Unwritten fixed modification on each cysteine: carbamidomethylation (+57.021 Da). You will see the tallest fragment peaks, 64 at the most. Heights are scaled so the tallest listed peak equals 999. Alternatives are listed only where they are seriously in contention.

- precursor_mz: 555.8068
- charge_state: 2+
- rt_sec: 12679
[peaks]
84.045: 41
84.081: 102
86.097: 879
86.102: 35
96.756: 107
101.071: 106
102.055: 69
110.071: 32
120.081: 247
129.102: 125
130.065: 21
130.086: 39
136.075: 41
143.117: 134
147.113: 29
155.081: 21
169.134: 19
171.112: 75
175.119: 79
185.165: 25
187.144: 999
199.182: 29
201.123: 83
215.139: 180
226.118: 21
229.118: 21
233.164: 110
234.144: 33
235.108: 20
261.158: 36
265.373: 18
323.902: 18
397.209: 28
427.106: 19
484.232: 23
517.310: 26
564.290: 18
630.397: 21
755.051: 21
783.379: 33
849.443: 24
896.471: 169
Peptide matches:
  TILDALSYSK, probability 99%
Formula: C50H83N11O17
Cleavages seen: 5 of 9
Precursor neutral mass: 1109.599 Da
Fragment annotation: 84.081 = immonium K-NH3, 86.097 = immonium L/I, 129.102 = y1-H2O, 130.086 = y1-NH3, 136.075 = immonium Y, 147.113 = y1, 187.144 = a2, 201.123 = int(LS), 215.139 = b2, 229.118 = int(LD), 234.144 = y2, 397.209 = y3, 783.379 = y7, 896.471 = y8

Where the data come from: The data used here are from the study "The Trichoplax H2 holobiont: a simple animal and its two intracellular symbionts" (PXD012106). The sample material stems from Trichoplax sp. H2. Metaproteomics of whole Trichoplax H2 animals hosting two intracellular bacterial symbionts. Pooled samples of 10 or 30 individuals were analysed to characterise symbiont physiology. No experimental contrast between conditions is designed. Conditions of this sample: material: whole animals. Digest: trypsin. Data were collected with HCD fragmentation on Q Exactive.